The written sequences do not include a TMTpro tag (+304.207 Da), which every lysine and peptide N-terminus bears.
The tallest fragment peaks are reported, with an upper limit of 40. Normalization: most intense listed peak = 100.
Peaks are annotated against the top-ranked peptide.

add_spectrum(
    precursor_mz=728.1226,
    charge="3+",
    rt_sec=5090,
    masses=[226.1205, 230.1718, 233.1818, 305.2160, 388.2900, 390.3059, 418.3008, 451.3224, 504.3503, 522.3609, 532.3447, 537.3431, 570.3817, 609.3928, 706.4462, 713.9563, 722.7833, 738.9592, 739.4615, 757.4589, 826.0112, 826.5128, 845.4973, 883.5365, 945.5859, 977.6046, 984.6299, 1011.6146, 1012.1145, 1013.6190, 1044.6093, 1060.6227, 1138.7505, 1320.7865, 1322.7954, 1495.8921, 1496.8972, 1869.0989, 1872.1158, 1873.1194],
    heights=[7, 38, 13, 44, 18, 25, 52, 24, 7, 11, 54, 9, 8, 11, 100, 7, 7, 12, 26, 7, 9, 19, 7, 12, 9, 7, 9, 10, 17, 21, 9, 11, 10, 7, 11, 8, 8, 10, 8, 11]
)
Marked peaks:
451.3224  y1 +K
522.3609  y2 +A
609.3928  y3 +S
706.4462  y4 +P
1138.7505  y5 +K
826.0112  y10 2+
418.3008  b1 +I
532.3447  b2 +N
757.4589  b4 +PQ
1044.6093  b7 +STV
738.9592  b8 2+ +K
390.3059  a1
504.3503  a2
226.1205  internal PQ
305.2160  intact tag
Potential peptides:
- INPQSTVKPSAK [0.99]
Modified residues: only the fixed ones; Molecular formula: C79[13C]21H171N19[15N]6O27; Calculated mass: 2181.3303 Da; Error: +7.2 ppm; Backbone bonds with an ion: 8 of 11; Taxon: Mus musculus; Residues the ladder does not order: P3-Q4, S5-V7

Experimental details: The material is from Mus musculus. Recorded for this sample: run type: fraction series; material: hippocampus; fraction: 20. Digest: trypsin. Spectra were recorded on Orbitrap Exploris 480 using HCD fragmentation.